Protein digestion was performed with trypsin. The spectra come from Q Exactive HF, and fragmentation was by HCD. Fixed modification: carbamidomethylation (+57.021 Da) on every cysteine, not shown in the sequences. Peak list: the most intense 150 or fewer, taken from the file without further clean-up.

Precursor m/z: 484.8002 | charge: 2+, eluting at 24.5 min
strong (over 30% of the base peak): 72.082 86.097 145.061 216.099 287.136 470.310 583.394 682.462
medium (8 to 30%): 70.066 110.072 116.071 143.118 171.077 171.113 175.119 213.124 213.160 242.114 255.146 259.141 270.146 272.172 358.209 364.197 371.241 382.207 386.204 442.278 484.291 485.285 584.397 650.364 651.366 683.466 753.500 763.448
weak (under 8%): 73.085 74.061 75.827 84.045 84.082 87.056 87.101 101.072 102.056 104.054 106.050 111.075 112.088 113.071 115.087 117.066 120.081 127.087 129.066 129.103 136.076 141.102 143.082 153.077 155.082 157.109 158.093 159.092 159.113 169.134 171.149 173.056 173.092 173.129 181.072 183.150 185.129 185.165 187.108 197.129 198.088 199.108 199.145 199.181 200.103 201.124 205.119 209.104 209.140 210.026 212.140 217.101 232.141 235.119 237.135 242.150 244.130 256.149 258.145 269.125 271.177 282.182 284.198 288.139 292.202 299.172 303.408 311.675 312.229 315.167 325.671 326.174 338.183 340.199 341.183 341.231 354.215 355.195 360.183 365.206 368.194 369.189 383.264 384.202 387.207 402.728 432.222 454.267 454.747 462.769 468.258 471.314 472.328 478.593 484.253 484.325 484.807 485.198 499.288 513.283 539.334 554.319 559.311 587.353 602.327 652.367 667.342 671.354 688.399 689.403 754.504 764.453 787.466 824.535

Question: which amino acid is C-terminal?
Arginine, i.e. R.

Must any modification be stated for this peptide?
No, there is none to report.

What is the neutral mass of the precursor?
The value is 967.586 Da, the product of (m/z − 1.00728) and 2.

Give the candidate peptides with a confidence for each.
  SGAAVIVVPR: 0.99

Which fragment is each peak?
ion	m/z
immonium P	70.066
immonium V	72.082
immonium V M+1	73.085
immonium L/I	86.097
immonium L/I M+1	87.101
int. GA-CO	101.072
immonium R-NH3	112.088
int. AA-CO	115.087
a2	117.066
int. GA	129.066
int. AA	143.082
int. AV-CO	143.118
b2	145.061
y1-H2O	157.109
y1-NH3	158.093
int. VP-CO	169.134
int. AV	171.113
int. VV-CO	171.149
y1	175.119
int. VI-CO	185.165
int. VP	197.129
b3-H2O	198.088
int. VV	199.145
int. GAA	200.103
int. VI	213.160
b3	216.099
b3 M+1	217.101
int. AAV	242.150
y2-NH3	255.146
y2-NH3 M+1	256.149
a4	259.141
b4-H2O	269.125
y2	272.172
int. AVI	284.198
b4	287.136
b4 M+1	288.139
y5^2	292.202
int. GAAV	299.172
int. VIV	312.229
y3-NH3	354.215
a5	358.209
b5-H2O	368.194
y3	371.241
int. AVIV	383.264
b5	386.204
b5 M+1	387.207
y4	470.310
y4 M+1	471.314
b6	499.288
y5	583.394
y5 M+1	584.397
y6	682.462
y6 M+1	683.466
y7	753.500
y7 M+1	754.504
y8	824.535

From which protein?
Anti-sigma factor antagonist (NITINOP_1425, A0A0S4KSZ5), residues 816 to 825.

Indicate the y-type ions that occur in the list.
y1, y2, y3, y4, y5, y6, y7 and y8.